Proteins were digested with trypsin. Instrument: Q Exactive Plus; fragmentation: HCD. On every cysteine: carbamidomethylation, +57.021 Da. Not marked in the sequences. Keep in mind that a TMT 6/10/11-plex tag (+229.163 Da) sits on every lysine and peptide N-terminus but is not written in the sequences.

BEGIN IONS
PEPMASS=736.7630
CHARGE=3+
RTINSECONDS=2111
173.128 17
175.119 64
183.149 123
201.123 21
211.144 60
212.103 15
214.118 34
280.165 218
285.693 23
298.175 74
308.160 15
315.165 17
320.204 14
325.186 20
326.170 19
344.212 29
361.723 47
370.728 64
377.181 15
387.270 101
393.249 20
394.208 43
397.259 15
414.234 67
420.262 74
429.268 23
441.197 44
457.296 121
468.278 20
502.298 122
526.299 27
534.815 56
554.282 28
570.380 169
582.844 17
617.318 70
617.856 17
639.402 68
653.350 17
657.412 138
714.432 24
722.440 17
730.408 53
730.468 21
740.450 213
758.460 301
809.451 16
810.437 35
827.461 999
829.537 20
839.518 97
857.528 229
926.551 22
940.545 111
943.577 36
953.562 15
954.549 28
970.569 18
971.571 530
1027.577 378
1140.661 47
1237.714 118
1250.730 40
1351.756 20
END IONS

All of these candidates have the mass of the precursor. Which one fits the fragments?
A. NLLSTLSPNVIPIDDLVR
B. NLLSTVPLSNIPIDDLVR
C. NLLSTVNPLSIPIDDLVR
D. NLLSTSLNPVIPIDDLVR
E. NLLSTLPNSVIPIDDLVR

NLLSTVNPLSIPIDDLVR, candidate C.

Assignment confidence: very strong, 99%
Assigned peaks: 173.13 int LS-CO, 175.12 y1, 183.15 int PL-CO, 201.12 int LS, 211.14 int PL, 212.10 int NP, 214.12 int VN, 280.17 int PLS-H2O, 298.18 int PLS, 315.17 int TVN, 325.19 int NPL, 326.17 int PID, 344.21 b1, 387.27 y3, 414.23 y7++, 441.20 int PIDD, 457.30 b2, 502.30 y4, 554.28 int PIDDL, 570.38 b3, 617.32 y5, 639.40 b4-H2O, 653.35 int PIDDLV, 657.41 b4, 730.41 y6, 730.47 a5, 740.45 b5-H2O, 758.46 b5, 809.45 y7-H2O, 810.44 y7-NH3, 827.46 y7, 829.54 a6, 839.52 b6-H2O, 857.53 b6, 940.55 y8, 943.58 a7, 953.56 b7-H2O, 954.55 b7-NH3, 971.57 b7, 1027.58 y9, 1140.66 y10, 1237.71 y11, 1250.73 b10-H2O, 1351.76 y12